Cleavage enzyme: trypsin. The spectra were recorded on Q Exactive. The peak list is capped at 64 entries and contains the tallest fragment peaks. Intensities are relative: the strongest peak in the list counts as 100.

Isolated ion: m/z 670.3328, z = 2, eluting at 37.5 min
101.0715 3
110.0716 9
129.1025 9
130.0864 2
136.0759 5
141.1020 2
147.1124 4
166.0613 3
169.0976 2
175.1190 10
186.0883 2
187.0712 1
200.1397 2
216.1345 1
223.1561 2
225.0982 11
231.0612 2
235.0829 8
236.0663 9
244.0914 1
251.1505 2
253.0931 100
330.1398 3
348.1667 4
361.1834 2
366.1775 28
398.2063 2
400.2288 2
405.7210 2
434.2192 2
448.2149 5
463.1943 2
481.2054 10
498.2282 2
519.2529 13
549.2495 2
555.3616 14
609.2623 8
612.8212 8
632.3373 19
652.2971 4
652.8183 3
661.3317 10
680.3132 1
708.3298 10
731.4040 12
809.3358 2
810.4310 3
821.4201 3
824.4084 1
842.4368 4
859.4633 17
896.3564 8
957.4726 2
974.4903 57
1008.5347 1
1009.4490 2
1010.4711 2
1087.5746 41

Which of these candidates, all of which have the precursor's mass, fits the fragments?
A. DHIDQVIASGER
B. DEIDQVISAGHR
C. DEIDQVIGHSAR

DHIDQVIASGER, candidate A. The number of matched b and y ions is 16 for A, 2 for B and 2 for C.

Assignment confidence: 0.99
Annotation: 101.0715 = immonium Q; 110.0716 = immonium H; 175.1190 = y(1); 187.0712 = internal GE; 223.1561 = internal HI-CO; 225.0982 = a(2); 235.0829 = b(2)-H2O; 244.0914 = internal DQ; 251.1505 = internal HI; 253.0931 = b(2); 348.1667 = b(3)-H2O; 361.1834 = y(3); 366.1775 = b(3); 448.2149 = y(4); 463.1943 = b(4)-H2O; 481.2054 = b(4); 519.2529 = y(5); 609.2623 = b(5); 612.8212 = y(11)^2; 632.3373 = y(6); 661.3317 = prec-H2O^2; 708.3298 = b(6); 731.4040 = y(7); 821.4201 = b(7); 842.4368 = y(8)-NH3; 859.4633 = y(8); 957.4726 = y(9)-NH3; 974.4903 = y(9); 1087.5746 = y(10)